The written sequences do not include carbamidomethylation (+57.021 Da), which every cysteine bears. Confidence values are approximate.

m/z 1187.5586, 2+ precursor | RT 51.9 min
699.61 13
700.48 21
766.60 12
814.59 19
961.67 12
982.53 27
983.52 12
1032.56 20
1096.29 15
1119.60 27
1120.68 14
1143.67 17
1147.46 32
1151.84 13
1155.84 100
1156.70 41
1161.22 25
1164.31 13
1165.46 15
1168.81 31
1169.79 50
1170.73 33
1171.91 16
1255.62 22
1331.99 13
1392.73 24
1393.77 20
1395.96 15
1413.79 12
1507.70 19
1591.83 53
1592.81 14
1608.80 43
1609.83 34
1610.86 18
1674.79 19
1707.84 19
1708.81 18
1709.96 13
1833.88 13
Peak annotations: 700.48 -> y(6) | 814.59 -> y(7) | 961.67 -> y(8) | 1032.56 -> y(9) | 1119.60 -> y(10) | 1392.73 -> y(12) | 1507.70 -> y(13) | 1608.80 -> y(14) | 1707.84 -> y(15) | 766.60 -> b(7) | 982.53 -> b(9) | 1255.62 -> b(11) | 1413.79 -> b(13) | 1674.79 -> b(15) | 983.52 -> b(9) 13C | 1120.68 -> y(10) 13C | 1393.77 -> y(12) 13C | 1609.83 -> y(14) 13C | 1708.81 -> y(15) 13C
Putative peptide: SHSNQLVTDCISAM(ox)NPDTVLR (0.99)
Mods: oxidation on M14 | Molecular formula: C96H160N30O36S2 | Monoisotopic mass: 2373.1053 Da | Precursor error: -1.1 ppm | Share of listed intensity explained: 41% | Bonds covered: 9 of 20 | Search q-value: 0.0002 | From protein: 3'(2'),5'-bisphosphate nucleotidase 1 (Bpnt1, Q9Z0S1) | Protein positions: 197-217 | Observed mass: 2373.103 Da

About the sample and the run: The biological source of the sample is Mus musculus. Sample details: run type: fraction series; material: brain; extract: whole proteome, in-gel tryptic digest; fraction: 9. Protease for the digest: trypsin. The instrument in this experiment was LTQ Orbitrap; ions were fragmented by CID. Fragment tolerance: 0.5 m/z.